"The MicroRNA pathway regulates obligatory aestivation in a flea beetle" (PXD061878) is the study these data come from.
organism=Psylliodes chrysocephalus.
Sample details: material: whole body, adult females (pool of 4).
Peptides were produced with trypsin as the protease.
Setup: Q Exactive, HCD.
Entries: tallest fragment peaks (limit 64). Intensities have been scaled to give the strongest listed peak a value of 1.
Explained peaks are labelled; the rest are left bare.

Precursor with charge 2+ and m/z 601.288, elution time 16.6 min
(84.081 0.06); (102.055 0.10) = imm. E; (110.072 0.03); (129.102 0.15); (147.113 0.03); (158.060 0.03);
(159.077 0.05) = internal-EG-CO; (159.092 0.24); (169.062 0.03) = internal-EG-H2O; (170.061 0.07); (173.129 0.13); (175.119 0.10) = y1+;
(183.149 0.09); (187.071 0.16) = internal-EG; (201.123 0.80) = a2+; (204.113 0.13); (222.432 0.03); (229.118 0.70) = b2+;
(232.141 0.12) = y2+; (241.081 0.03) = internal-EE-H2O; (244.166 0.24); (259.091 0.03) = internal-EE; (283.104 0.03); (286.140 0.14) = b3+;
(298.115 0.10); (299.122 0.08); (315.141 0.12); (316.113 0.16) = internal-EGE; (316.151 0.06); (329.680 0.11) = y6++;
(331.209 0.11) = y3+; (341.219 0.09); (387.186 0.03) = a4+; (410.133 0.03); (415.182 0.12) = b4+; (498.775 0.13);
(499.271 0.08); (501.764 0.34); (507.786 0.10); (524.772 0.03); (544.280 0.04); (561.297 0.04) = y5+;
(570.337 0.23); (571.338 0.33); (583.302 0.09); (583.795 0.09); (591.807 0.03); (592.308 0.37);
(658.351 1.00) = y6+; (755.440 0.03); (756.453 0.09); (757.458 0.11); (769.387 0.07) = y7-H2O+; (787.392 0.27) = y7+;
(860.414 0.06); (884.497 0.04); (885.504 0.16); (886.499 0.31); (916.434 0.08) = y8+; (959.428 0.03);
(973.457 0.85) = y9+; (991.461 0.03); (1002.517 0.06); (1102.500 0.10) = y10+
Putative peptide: VEGEEPTEVGR 99%
Modified residues: none; Elemental formula: C49H80N14O21; Theoretical neutral mass: 1200.5622 Da; Intensity explained: 53%; Bonds covered: 9 of 10; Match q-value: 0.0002